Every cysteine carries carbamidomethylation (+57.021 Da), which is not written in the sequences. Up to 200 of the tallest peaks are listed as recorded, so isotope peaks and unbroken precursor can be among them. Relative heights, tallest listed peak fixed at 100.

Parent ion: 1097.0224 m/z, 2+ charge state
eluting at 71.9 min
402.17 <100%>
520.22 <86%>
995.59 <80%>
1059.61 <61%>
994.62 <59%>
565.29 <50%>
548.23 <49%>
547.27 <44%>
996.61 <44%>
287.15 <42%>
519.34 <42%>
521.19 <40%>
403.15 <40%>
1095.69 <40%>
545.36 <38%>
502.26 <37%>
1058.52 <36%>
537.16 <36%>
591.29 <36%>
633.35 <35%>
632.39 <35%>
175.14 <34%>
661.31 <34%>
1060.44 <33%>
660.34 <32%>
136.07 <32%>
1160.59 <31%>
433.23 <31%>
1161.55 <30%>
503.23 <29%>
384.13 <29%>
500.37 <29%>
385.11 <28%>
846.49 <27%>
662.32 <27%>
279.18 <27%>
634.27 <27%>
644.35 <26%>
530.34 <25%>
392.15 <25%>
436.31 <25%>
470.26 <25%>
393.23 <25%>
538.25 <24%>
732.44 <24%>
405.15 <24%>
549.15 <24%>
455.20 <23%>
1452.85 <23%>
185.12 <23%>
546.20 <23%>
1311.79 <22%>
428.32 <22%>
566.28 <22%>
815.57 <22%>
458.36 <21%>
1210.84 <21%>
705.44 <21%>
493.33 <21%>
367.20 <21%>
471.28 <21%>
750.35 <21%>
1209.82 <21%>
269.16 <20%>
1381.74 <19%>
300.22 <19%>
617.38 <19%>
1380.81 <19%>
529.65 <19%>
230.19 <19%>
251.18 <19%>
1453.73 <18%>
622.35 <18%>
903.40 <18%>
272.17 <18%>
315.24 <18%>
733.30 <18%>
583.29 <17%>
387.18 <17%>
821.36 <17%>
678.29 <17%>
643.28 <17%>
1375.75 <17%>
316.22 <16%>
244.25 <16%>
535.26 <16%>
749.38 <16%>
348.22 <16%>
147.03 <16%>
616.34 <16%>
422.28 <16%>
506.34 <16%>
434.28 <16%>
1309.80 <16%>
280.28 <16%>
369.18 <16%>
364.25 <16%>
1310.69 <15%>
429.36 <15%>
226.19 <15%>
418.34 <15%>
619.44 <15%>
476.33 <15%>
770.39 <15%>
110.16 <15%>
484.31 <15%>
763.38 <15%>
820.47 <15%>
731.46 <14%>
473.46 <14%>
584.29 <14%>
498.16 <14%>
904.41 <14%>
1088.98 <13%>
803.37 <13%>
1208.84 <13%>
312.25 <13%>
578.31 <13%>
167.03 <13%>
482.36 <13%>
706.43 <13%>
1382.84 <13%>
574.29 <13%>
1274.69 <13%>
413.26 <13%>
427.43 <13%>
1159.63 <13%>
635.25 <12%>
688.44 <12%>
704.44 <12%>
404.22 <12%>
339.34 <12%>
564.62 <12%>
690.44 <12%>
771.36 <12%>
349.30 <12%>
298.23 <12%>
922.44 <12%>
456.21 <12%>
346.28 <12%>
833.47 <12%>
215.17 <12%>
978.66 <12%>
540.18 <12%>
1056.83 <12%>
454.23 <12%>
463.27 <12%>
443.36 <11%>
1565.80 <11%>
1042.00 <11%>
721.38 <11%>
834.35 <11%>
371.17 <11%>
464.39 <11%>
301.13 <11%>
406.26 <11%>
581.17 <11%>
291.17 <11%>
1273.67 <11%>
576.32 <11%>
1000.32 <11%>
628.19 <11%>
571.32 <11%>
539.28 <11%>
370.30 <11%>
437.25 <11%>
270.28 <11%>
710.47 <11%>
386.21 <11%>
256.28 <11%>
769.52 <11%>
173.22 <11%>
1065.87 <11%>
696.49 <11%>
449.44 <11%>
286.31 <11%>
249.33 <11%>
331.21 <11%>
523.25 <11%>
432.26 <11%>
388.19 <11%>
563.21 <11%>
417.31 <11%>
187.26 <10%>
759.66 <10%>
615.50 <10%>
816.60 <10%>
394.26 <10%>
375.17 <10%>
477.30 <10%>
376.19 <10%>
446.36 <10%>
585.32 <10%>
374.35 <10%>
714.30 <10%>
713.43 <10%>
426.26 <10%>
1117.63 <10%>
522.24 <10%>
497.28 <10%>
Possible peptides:
  DGNDYLAATITPQHLM[Oxidation]FNR (99%)
Modified residues: oxidation on M16
Elemental formula: C95H145N27O31S
Monoisotopic mass: 2192.0321 Da
Error: -0.8 ppm
Backbone bonds with an ion: 11 of 18
Order not shown by the fragments: D1-N3, Y5-L6, T9-I10, P12-Q13, H14-L15, F17-N18
Peaks accounted for: 110.16 imm. H, 136.07 imm. Y, 175.14 y1, 269.16 b3-H2O, 272.17 y2-NH3, 287.15 b3, 384.13 b4-H2O, 402.17 b4, 436.31 y3, 547.27 b5-H2O, 548.23 b5-NH3, 549.15 b5-NH3 M+1, 565.29 b5 or y4-H2O, 583.29 y4, 660.34 b6-H2O, 661.31 b6-NH3, 678.29 b6, 721.38 a7, 749.38 b7, 803.37 b8-NH3, 820.47 b8, 833.47 y6, 903.40 b9-H2O, 1058.52 y8, 1159.63 y9

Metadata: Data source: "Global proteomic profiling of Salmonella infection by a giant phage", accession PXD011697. Sample details: organism: Salmonella enterica serovar Typhimurium; material: cells; medium: M9CA medium with glucose. Protease used: trypsin. Instrument = Orbitrap Fusion Lumos. MS2 resolution: low (0.5 m/z tolerance).